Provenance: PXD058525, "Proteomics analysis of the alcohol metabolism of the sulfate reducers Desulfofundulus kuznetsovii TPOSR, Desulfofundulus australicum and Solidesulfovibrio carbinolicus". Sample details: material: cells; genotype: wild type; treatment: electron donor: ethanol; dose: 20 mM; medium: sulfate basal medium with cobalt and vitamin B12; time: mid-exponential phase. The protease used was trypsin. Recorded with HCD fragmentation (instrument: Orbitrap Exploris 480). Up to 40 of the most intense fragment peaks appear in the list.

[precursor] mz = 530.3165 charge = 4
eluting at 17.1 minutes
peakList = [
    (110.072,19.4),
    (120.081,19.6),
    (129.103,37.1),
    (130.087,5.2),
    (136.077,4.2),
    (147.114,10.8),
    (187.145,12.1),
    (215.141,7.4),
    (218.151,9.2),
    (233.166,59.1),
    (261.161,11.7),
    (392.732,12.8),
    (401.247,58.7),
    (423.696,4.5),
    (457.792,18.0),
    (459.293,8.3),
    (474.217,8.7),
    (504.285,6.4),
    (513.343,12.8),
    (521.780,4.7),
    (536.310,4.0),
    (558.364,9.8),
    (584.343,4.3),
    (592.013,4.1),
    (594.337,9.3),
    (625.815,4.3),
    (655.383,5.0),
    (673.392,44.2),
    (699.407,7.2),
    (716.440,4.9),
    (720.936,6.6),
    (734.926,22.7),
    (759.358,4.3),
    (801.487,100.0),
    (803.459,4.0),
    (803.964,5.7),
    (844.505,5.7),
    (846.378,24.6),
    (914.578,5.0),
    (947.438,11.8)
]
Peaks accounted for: {"147.11": "y1", "513.34": "y5", "594.34": "b10^2", "699.41": "b12^2", "734.93": "b13^2", "803.46": "b14^2", "129.10": "y1-H2O", "130.09": "y1-NH3", "655.38": "y13-H2O^2", "110.07": "H immonium", "803.96": "b14^2 isotope"}
Peptide: VRLEHRPGELPLAHPVLGK
P(correct): 0.90
Modifications: none | Chemical formula: C96H160N30O24 | Theoretical neutral mass: 2117.2222 Da | Precursor error: +6.9 ppm | Intensity explained: 23% | Observed mass: 2117.237 Da | Order not shown by the fragments: V1-L10, P11-L12, P15-G18